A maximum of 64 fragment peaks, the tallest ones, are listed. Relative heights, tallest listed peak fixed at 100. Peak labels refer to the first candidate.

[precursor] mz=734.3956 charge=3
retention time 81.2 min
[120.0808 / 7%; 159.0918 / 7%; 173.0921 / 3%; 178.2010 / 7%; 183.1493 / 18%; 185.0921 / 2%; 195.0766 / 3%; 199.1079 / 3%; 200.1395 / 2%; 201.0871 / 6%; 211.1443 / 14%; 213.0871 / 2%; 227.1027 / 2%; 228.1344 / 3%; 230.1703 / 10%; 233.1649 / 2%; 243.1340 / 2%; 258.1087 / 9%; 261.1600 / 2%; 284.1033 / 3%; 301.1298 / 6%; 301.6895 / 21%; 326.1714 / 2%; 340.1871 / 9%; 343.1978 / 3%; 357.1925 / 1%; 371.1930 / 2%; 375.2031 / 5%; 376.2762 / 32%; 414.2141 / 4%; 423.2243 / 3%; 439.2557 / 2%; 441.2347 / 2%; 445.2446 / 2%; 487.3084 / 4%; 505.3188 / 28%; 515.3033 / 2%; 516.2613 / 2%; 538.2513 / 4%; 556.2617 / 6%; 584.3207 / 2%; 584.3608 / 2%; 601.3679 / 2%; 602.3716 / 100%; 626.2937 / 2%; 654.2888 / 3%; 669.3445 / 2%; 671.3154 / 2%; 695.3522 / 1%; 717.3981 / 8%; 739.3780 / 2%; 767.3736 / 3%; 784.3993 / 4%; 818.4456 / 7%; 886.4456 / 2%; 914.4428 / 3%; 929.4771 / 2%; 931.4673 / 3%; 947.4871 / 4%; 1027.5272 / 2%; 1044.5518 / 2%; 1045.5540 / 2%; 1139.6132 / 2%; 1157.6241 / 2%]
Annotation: 120.0808 = Imm-F; 159.0918 = Imm-W; 173.0921 = a2; 183.1493 = int(LP-CO); 185.0921 = int(DP-CO); 199.1079 = int(PE-CO); 200.1395 = int(NL-CO); 201.0871 = b2; 211.1443 = int(LP); 213.0871 = int(DP); 227.1027 = int(PE); 228.1344 = int(NL); 230.1703 = tag ion; 233.1649 = int(LF-CO); 243.1340 = int(LE); 258.1087 = b3; 261.1600 = int(LF); 301.1298 = int(WN); 301.6895 = y3++; 340.1871 = int(PLE); 343.1978 = a4; 357.1925 = int(GLW); 371.1930 = b4; 375.2031 = int(NLF); 376.2762 = y1; 414.2141 = int(LWN); 441.2347 = int(PLET); 487.3084 = y2-H2O; 505.3188 = y2; 556.2617 = int(PLETD); 584.3608 = y3-H2O; 602.3716 = y3; 654.2888 = b6-NH3; 671.3154 = b6; 717.3981 = y4; 767.3736 = b7-NH3; 784.3993 = b7; 818.4456 = y5; 914.4428 = b8-NH3; 929.4771 = y6-H2O; 931.4673 = b8; 947.4871 = y6; 1027.5272 = b9-NH3; 1044.5518 = b9; 1045.5540 = b9 iso1; 1139.6132 = y8-H2O; 1157.6241 = y8
Proposed peptide: AEGLWNLFLPLETDPEK(tmt)
ID confidence: 99%
PTMs: a TMT 6/10/11-plex tag on K17
Mass error: +1.4 ppm
Matched intensity: 90%
Bond coverage: 13 of 16
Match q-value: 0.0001
Neutral mass: 2200.165 Da

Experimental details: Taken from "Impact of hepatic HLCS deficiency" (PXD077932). Source species: Mus musculus. Enzyme: trypsin. Mass spectrometer: Orbitrap Fusion Lumos. Fragmentation method: HCD.